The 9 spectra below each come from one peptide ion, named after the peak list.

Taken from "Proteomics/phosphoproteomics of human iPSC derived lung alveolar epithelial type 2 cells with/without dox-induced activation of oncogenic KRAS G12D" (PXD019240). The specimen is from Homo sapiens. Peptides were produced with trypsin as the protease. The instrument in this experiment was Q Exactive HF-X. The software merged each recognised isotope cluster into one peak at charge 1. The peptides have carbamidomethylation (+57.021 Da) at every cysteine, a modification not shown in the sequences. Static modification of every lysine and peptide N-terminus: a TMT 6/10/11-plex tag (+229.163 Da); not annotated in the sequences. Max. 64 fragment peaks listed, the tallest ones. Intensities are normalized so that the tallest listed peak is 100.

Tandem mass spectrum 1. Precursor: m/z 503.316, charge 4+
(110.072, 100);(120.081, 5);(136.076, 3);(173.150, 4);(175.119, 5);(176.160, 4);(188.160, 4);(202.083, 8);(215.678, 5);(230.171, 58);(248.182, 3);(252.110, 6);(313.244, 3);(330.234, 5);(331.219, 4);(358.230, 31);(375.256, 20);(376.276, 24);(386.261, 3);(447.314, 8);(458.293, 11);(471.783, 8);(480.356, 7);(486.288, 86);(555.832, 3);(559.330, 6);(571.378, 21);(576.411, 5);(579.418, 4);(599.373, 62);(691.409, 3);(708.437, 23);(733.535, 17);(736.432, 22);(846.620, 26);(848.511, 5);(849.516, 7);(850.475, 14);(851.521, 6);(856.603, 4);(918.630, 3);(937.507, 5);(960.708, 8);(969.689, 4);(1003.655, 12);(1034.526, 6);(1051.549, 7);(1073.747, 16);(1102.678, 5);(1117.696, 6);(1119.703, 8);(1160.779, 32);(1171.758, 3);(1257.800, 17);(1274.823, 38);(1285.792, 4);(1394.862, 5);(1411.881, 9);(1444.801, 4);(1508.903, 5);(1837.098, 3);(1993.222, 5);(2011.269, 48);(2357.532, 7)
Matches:
#1 QQLHNSNIIKK	99%
Mods: only the fixed ones; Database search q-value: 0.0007
Peak annotations: 110.072 immonium H, 202.083 internal NS, 230.171 whole tag, 252.110 internal HN, 330.234 a1+, 358.230 b1+, 376.276 y1+, 458.293 a2+, 480.356 y4++, 486.288 b2+, 571.378 a3+, 599.373 b3+, 708.437 a4+, 733.535 y2+, 736.432 b4+, 846.620 y3+, 850.475 b5+, 937.507 b6+, 1034.526 b7-NH3+, 1051.549 b7+, 1073.747 y5+, 1160.779 y6+, 1257.800 y7-NH3+, 1274.823 y7+, 1394.862 y8-NH3+, 1411.881 y8+

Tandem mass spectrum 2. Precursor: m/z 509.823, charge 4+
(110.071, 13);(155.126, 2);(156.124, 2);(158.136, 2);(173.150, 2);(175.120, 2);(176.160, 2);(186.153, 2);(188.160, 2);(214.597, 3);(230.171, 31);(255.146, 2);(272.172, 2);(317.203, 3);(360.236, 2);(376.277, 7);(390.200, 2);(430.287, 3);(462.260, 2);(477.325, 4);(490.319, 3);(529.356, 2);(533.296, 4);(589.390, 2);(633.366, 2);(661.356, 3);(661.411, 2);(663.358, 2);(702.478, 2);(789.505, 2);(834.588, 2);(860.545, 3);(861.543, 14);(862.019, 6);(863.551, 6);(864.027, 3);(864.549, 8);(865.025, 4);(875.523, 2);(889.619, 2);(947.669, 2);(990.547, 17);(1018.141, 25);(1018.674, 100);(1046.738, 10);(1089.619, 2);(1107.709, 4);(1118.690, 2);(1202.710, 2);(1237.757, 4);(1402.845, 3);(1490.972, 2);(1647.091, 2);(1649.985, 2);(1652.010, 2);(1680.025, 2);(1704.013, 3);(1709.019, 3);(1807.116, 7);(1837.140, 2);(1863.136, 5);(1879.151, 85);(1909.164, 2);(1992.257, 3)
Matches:
#1 CKQDVLKTK	90%
Mods: only the fixed ones; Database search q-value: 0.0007
Peak annotations: 230.171 whole tag, 376.277 y1+, 390.200 b1+, 477.325 y2+, 834.588 y3+, 875.523 b3+, 947.669 y4+, 990.547 b4+, 1046.738 y5+, 1089.619 b5+, 1202.710 b6+, 1647.091 y8+

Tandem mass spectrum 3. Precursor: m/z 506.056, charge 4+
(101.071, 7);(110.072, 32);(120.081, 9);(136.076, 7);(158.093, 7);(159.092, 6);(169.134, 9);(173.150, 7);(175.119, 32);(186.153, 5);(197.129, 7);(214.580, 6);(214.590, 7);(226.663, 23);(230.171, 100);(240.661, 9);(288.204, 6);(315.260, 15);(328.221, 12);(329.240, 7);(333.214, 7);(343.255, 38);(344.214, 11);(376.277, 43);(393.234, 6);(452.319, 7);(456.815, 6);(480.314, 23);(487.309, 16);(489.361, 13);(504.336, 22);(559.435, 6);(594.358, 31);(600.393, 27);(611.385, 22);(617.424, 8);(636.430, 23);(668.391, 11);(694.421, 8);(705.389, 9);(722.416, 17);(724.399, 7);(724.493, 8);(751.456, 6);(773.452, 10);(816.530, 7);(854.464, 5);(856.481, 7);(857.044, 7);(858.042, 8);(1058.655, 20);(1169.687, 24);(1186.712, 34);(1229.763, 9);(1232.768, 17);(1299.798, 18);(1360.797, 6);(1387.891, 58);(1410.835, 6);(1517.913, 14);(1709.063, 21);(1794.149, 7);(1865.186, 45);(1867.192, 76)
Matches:
#1 LHNQLQELKGNIR	99%
Mods: only the fixed ones; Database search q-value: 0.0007
Peak annotations: 101.071 immonium Q, 110.072 immonium H, 158.093 y1-NH3+, 175.119 y1+, 230.171 whole tag, 240.661 b2++, 288.204 y2+, 315.260 a1+, 343.255 b1+, 452.319 a2+, 480.314 b2+, 594.358 b3+, 600.393 internal ELK, 694.421 a4+, 705.389 b4-NH3+, 722.416 b4+, 816.530 y5+, 1058.655 y7+, 1169.687 y8-NH3+, 1186.712 y8+, 1299.798 y9+, 1410.835 y10-NH3+

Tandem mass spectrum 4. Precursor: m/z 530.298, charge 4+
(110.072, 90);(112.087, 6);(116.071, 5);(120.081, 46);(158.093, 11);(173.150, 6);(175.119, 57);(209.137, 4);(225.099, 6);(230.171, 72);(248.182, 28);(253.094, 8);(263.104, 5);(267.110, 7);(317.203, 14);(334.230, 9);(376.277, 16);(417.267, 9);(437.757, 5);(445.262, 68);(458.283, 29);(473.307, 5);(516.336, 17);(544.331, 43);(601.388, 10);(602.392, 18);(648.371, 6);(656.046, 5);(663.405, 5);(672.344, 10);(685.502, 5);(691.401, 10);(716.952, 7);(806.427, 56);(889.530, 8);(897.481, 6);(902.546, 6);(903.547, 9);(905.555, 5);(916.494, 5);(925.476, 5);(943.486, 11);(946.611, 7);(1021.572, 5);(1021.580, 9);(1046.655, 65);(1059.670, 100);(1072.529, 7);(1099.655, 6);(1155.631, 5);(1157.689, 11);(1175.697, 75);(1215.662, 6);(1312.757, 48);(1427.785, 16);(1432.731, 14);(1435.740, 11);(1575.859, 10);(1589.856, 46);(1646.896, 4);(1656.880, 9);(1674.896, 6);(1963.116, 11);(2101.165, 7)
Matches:
#1 SQVFDHETKGSVAVR	99%
Mods: only the fixed ones; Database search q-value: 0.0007
Peak annotations: 110.072 immonium H, 112.087 immonium R-NH3, 120.081 immonium F, 158.093 y1-NH3+, 175.119 y1+, 225.099 internal DH-CO, 230.171 whole tag, 253.094 internal DH, 263.104 internal FD, 267.110 internal HE, 317.203 b1+, 417.267 a2+, 445.262 b2+, 473.307 y7++, 516.336 a3+, 544.331 b3+, 601.388 internal KGSV, 648.371 y10-NH3++, 663.405 a4+, 691.401 b4+, 806.427 b5+, 925.476 b6-H2O+, 943.486 b6+, 1046.655 y8+, 1072.529 b7+, 1157.689 y9-H2O+, 1175.697 y9+, 1312.757 y10+, 1427.785 y11+, 1646.896 a11+, 1656.880 b11-H2O+, 1674.896 b11+

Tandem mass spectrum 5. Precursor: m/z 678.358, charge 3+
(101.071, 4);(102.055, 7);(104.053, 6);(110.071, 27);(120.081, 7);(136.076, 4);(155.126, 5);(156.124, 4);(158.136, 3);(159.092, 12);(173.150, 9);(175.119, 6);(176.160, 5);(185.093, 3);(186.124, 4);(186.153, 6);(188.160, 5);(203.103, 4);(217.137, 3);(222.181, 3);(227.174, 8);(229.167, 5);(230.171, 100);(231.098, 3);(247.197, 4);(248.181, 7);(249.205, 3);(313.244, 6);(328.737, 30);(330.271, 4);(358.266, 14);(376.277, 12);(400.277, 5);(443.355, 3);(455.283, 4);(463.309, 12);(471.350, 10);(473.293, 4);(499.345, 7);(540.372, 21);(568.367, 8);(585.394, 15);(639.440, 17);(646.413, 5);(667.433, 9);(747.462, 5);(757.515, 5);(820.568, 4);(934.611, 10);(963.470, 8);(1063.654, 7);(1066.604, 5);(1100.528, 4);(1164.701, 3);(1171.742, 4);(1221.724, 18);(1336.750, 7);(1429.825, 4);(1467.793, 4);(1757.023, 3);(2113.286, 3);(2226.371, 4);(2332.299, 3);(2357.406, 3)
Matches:
#1 VAVFTWHGCSVQLSGR	90%
Mods: only the fixed ones; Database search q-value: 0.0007
Peak annotations: 101.071 immonium Q, 110.071 immonium H, 120.081 immonium F, 159.092 immonium W, 175.119 y1+, 230.171 whole tag, 400.277 b2+, 471.350 a3+, 499.345 b3+, 646.413 b4+, 747.462 b5+, 963.470 y9+, 1100.528 y10+

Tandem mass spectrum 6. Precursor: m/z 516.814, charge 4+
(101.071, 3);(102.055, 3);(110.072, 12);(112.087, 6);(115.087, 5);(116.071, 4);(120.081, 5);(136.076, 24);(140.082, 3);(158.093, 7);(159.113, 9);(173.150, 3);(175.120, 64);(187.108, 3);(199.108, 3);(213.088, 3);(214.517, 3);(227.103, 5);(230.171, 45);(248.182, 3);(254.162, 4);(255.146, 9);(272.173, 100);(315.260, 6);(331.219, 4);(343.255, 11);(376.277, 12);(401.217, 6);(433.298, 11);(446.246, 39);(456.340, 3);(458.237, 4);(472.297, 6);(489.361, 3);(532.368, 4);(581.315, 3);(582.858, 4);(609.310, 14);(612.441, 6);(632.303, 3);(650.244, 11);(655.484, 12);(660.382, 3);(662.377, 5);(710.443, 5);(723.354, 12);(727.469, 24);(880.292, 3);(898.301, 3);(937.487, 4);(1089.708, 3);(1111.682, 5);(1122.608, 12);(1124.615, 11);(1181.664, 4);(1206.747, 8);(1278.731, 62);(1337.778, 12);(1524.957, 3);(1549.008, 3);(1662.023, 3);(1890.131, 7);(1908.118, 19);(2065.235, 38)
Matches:
#1 LIRDPETIKHLDR	99%
Mods: only the fixed ones; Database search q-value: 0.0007
Peak annotations: 102.055 immonium E, 110.072 immonium H, 112.087 immonium R-NH3, 158.093 y1-NH3+, 175.120 y1+, 230.171 whole tag, 315.260 a1+, 343.255 b1+, 456.340 b2+, 612.441 b3+, 660.382 y9-H2O++, 710.443 b4-NH3+, 727.469 b4+, 1111.682 y7+, 1337.778 y9+, 1524.957 b9+, 1662.023 b10+, 1890.131 b12+

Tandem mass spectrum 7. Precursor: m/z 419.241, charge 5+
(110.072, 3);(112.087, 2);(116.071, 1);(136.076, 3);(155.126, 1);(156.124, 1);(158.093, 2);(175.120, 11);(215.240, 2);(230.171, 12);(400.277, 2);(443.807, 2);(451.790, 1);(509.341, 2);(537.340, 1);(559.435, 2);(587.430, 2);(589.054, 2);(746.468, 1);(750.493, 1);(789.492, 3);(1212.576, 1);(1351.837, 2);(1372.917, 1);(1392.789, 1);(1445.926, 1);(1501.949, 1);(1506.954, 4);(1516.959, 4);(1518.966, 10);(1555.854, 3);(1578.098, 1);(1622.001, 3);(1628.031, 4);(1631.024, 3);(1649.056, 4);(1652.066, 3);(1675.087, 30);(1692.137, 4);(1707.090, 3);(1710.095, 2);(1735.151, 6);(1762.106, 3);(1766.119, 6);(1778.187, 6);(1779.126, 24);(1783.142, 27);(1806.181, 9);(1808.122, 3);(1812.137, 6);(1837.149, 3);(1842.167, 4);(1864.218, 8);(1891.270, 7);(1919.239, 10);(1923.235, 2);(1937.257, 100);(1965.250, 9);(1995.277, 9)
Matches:
#1 IGHYMKDCPKR	90%
Mods: only the fixed ones; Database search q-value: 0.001
Peak annotations: 110.072 immonium H, 112.087 immonium R-NH3, 136.076 immonium Y, 158.093 y1-NH3+, 175.120 y1+, 230.171 whole tag, 400.277 b2+, 509.341 a3+, 537.340 b3+, 1392.789 y7+, 1555.854 y8+

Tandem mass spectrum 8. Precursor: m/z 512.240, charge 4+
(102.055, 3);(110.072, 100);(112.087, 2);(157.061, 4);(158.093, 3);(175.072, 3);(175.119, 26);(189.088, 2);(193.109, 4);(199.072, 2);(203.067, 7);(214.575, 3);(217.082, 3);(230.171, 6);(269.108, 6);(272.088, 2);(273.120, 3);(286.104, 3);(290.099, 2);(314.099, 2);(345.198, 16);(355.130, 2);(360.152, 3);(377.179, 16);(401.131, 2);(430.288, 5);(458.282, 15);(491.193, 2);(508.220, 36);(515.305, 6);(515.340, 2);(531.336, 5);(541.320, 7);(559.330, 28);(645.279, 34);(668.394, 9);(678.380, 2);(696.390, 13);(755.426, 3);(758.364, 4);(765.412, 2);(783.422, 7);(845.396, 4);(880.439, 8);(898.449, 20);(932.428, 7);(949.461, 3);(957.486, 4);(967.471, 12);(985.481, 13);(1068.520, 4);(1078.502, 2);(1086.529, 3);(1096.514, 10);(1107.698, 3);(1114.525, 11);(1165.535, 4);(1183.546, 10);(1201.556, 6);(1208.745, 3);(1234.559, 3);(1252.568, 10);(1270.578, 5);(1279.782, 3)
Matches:
#1 DLTHSDSESSLHMSDR	99%
Mods: only the fixed ones; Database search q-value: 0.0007
Peak annotations: 102.055 immonium E, 110.072 immonium H, 112.087 immonium R-NH3, 157.061 internal SS-H2O, 158.093 y1-NH3+, 175.072 internal SS, 175.119 y1+, 189.088 internal SE-CO, 199.072 internal SE-H2O, 203.067 internal SD, 217.082 internal SE, 230.171 whole tag, 269.108 internal HM, 272.088 internal SDS-H2O, 273.120 y2-NH3+, 290.099 internal SDS, 345.198 b1+, 360.152 y3-NH3+, 377.179 y3+, 430.288 a2+, 458.282 b2+, 491.193 y4-NH3+, 508.220 y4+, 531.336 a3+, 541.320 b3-H2O+, 559.330 b3+, 645.279 y5+, 668.394 a4+, 678.380 b4-H2O+, 696.390 b4+, 755.426 a5+, 758.364 y6+, 765.412 b5-H2O+, 783.422 b5+, 845.396 y7+, 880.439 b6-H2O+, 898.449 b6+, 932.428 y8+, 957.486 a7+, 967.471 b7-H2O+, 985.481 b7+, 1086.529 a8+, 1096.514 b8-H2O+, 1114.525 b8+, 1183.546 b9-H2O+, 1201.556 b9+, 1270.578 b10-H2O+

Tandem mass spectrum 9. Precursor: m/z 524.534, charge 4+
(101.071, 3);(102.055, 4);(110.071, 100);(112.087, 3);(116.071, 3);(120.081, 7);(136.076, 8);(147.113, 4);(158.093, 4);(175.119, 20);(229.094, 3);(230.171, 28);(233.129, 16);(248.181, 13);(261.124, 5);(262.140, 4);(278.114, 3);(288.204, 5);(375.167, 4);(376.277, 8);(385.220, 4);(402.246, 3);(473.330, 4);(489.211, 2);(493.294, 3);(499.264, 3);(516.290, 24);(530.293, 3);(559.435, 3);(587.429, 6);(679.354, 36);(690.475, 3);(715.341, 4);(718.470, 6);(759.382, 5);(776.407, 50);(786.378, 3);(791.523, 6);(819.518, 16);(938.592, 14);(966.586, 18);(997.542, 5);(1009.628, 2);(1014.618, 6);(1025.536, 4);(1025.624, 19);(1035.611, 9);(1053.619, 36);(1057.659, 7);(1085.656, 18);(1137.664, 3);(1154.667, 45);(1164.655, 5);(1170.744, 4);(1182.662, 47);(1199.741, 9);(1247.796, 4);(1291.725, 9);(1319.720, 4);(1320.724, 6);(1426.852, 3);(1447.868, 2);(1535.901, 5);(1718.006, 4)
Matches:
#1 KMTFSEHPYNNLR	99%
Mods: only the fixed ones; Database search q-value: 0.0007
Peak annotations: 102.055 immonium E, 110.071 immonium H, 112.087 immonium R-NH3, 120.081 immonium F, 136.076 immonium Y, 158.093 y1-NH3+, 175.119 y1+, 229.094 internal NN, 230.171 whole tag, 233.129 internal PY-CO, 261.124 internal PY, 278.114 internal YN, 288.204 y2+, 375.167 internal PYN, 385.220 y3-NH3+, 402.246 y3+, 489.211 internal PYNN, 499.264 y4-NH3+, 516.290 y4+, 559.435 a1+, 587.429 b1+, 679.354 y5+, 690.475 a2+, 718.470 b2+, 759.382 y6-NH3+, 776.407 y6+, 791.523 a3+, 819.518 b3+, 938.592 a4+, 966.586 b4+, 1025.624 a5+, 1035.611 b5-H2O+, 1053.619 b5+, 1154.667 a6+, 1164.655 b6-H2O+, 1182.662 b6+, 1291.725 a7+, 1319.720 b7+